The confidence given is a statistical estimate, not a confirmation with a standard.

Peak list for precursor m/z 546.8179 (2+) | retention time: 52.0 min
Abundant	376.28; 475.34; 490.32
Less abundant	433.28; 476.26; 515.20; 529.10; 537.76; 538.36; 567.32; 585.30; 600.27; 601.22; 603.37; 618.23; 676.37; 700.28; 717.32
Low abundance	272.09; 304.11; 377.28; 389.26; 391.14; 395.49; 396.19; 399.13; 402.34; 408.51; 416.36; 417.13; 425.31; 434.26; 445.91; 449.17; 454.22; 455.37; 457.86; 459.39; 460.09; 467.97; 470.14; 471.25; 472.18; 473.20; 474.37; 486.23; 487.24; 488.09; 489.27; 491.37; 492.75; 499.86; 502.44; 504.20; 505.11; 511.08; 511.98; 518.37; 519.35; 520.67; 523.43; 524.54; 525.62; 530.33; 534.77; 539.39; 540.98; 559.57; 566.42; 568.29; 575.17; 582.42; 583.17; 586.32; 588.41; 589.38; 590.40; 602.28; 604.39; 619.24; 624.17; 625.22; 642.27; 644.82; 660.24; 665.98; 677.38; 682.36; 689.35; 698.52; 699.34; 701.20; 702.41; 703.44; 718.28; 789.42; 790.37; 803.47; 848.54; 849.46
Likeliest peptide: MATLSVGGK(tmt)
How sure: firm
Mods: a TMT 6/10/11-plex tag on K9
Chemical formula: C44[13C]4H86N11[15N]O14S
Calculated monoisotopic mass: 1091.6212 Da
Cleavages seen: 7 of 8
Taxon: Homo sapiens
Residues the ladder does not order: M1-A2
Peak identities: y3 490.32 | y1 376.28 | precursor-H2O(2+) 537.76 | y2 433.28 | b8 717.32 | b6-H2O 585.30 | y5 676.37 | b6 603.37 | y4 589.38 | y3 iso1 491.37 | y6(2+) 395.49 | b8-H2O 699.34 | y7(2+) 445.91 | y1 iso1 377.28 | b7-H2O 642.27 | b5-H2O 486.23 | b7 660.24 | b5 504.20 | b6-H2O iso1 586.32 | b8 iso1 718.28 | b6 iso1 604.39 | y5 iso1 677.38 | b4 417.13 | y4 iso1 590.40 | y2 iso1 434.26 | b3 304.11

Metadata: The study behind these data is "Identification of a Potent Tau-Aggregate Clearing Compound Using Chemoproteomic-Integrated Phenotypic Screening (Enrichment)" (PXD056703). Sample organism: Homo sapiens. Conditions of this sample: strain: SH-SY5Y; material: cell lysate; extract: streptavidin enrichment of probe-labelled proteins. Peptides were produced with trypsin as the protease. Spectra were acquired by CID fragmentation; the instrument was Orbitrap Fusion Lumos. Fragment masses are of low resolution, good to about 0.5 m/z.